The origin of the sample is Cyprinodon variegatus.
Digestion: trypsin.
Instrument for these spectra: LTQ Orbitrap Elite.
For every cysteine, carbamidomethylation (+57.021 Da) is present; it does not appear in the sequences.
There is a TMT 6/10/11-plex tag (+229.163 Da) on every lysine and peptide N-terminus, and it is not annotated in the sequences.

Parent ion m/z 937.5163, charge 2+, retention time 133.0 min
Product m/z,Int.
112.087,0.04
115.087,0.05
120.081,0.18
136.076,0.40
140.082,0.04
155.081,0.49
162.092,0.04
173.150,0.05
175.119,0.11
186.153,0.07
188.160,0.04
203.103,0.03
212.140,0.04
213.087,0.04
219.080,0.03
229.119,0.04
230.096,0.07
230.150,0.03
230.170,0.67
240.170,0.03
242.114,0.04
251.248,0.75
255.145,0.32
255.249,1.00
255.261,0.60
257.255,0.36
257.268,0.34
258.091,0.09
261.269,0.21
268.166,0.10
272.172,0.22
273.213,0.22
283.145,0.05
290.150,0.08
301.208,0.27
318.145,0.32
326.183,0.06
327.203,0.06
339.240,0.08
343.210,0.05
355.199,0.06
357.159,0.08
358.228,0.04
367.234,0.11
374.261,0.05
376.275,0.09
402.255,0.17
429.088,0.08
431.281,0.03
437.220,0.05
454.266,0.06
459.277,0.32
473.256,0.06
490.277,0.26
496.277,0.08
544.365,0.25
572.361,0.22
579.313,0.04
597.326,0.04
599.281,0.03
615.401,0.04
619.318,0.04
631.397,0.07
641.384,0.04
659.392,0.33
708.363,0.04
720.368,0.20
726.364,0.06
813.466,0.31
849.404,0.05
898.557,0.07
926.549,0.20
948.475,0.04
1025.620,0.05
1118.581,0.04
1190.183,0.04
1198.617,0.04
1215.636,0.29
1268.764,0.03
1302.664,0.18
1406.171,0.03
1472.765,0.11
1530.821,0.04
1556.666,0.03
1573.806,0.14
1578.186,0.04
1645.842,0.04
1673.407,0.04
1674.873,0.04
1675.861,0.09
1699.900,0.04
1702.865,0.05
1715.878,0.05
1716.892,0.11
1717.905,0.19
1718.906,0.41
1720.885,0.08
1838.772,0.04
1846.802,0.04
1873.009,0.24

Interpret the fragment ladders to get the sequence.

The neutral mass calculated from the precursor m/z 937.5163 and charge 2+ is 1873.018 Da.

The y ladder begins at 19.018 (water plus a proton) and is read from the C-terminus:
y1 175.119: +156.101 = R
y2 272.172: +97.053 = P
y3 343.210: +71.038 = A
y4 490.277: +147.067 = F
y5 619.318: +129.041 = E
y6 720.368: +101.050 = T
y7 849.404: +129.036 = E
y8 948.475: +99.071 = V
y10 1118.581: +170.106 = maybe A + V, or G + L/I; order not shown
y11 1215.636: +97.055 = P
y12 1302.664: +87.028 = S
y14 1472.765: +170.101 = maybe A + V, or G + L/I; order not shown
y15 1573.806: +101.041 = T
From the last y ion to the intact peptide (MH+): 300.22 = A with the terminal +229.16

b-ion series, N-terminus onward, starting at 1.007 (a proton):
b1 301.208: +300.201 = A with the terminal +229.16
b2 402.255: +101.047 = T
b3 459.277: +57.022 = G
b4 572.361: +113.084 = L/I
b5 659.392: +87.031 = S
b7 813.466: +154.074 = maybe G + P; order not shown
b8 926.549: +113.083 = L/I
b9 1025.620: +99.071 = V
b 1699.900: +674.280 = unidentified residues
Step from the last b ion to MH+ less water: 156.11 = R

Given the precursor mass, the b ion at 813.466 and the y ion at 1118.581 break bonds that are 57.01 apart: G

The assignment is ATGISPGLVETEFAPR, and calculation gives its mass as 1873.015 Da. These steps cannot tell L from I.

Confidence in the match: firm, 99%
Explained peaks: whole tag 230.17 | b5 659.39 | b3 459.28 | y2-NH3 255.15 | b7 813.47 | y11 1215.64 | b1 301.21 | y4 490.28 | a4 544.37 | a1 273.21 | b4 572.36 | y2 272.17 | b8 926.55 | y6 720.37 | y12 1302.66 | Imm-F 120.08 | b2 402.26 | y15 1573.81 | y14 1472.77 | y1 175.12 | int PGLV 367.23 | int PGL 268.17 | int PGLVE 496.28 | a8 898.56 | a5 631.40 | y4-NH3 473.26 | int GISP 355.20 | y3-NH3 326.18 | y3 343.21 | y7 849.40 | a2 374.26 | b9 1025.62 | y10 1118.58 | y11-NH3 1198.62 | int SPG 242.11 | y8 948.48 | y5 619.32 | int PGLVET 597.33 | Imm-R-NH3 112.09 | b15 1699.90 | b5-H2O 641.38 | a3 431.28